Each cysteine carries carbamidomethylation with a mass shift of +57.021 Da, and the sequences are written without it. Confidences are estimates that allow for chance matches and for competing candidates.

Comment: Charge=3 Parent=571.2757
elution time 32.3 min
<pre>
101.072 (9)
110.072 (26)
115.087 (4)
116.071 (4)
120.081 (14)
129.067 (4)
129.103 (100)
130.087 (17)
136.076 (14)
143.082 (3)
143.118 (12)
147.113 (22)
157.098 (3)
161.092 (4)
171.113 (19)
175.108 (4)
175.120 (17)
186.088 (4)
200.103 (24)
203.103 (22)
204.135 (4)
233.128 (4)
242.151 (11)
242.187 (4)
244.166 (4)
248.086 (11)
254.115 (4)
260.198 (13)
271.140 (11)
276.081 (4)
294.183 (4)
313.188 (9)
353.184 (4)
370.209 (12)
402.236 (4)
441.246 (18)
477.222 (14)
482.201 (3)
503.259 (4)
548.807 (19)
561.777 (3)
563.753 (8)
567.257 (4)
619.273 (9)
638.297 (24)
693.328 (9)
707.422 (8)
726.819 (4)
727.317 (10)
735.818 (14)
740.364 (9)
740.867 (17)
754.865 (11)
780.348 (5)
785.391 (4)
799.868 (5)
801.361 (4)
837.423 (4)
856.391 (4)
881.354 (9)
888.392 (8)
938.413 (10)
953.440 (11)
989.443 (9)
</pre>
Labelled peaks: y1 = 147.113 | y2 = 294.183 | y5 = 638.297 | y6 = 801.361 | y7 = 888.392 | y8 = 989.443 | y9++ = 563.753 | y12++ = 735.818 | y13++ = 799.868 | b2 = 242.187 | y1-H2O = 129.103 | y1-NH3 = 130.087 | y10-NH3++ = 619.273 | y12-H2O++ = 726.819 | b6-H2O++ = 353.184 | int. TDQH = 482.201 | imm(Q) = 101.072 | imm(H) = 110.072 | imm(F) = 120.081 | imm(Y) = 136.076
Candidate: LKTDQHTSYPCSFK, 99%
PTMs: only the fixed ones; Formula: C75H114N20O24S; Monoisotopic mass: 1710.8036 Da; Precursor mass error: +1.0 ppm; Matched intensity: 44%; Organism: Homo sapiens; Observed mass: 1710.805 Da

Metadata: The biological source of the sample is Homo sapiens. Sample conditions: material: bladder tissue; method: LC-MS/MS, Q Exactive HF. Protease: trypsin. Which fragmentation method? HCD.